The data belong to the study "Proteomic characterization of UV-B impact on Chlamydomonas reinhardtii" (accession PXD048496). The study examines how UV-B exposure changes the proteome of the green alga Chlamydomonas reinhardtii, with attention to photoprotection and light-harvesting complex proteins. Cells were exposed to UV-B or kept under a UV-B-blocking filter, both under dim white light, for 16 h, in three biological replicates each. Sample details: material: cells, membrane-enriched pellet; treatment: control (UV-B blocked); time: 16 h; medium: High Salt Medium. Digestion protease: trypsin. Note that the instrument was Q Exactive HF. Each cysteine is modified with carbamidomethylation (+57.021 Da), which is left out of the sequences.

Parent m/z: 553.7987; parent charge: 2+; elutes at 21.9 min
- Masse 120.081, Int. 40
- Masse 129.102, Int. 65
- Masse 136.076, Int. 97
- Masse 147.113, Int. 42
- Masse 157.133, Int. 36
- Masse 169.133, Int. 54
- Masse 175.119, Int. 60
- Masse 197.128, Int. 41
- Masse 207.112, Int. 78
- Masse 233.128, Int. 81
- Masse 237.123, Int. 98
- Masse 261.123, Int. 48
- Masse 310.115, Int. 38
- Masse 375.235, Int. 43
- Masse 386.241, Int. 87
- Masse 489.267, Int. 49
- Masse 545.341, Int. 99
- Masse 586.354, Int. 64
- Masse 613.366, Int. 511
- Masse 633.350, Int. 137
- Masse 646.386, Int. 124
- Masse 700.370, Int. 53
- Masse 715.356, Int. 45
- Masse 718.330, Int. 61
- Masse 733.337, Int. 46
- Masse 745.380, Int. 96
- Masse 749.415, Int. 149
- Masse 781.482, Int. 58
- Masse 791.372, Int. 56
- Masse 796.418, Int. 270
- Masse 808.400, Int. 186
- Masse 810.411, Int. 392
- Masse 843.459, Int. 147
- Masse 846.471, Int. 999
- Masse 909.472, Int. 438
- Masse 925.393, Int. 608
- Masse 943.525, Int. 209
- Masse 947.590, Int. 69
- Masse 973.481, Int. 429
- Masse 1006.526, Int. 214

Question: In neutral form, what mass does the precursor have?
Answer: Multiplying (m/z − 1.00728) by 2 gives a neutral mass of 1105.583 Da.

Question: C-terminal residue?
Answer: K = lysine.

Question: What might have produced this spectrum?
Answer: YPPYLSPAAK - confident, 99%

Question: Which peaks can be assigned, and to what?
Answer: 147.113 -> y1, 386.241 -> y4, 586.354 -> y6, 749.415 -> y7, 846.471 -> y8, 943.525 -> y9, 261.123 -> b2, 129.102 -> y1-H2O, 233.128 -> a2, 136.076 -> imm Y

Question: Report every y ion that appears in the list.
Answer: y1, y4, y6, y7, y8 and y9.

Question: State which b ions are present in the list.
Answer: b2.

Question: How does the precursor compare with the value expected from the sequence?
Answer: The calculated value is m/z 553.7977, and the resulting error is +1.9 ppm.

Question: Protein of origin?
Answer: cGMP-dependent protein kinase (CL-PK2, Q9FXQ0), residues 618 to 627 (other genes whose proteins hold it: 2).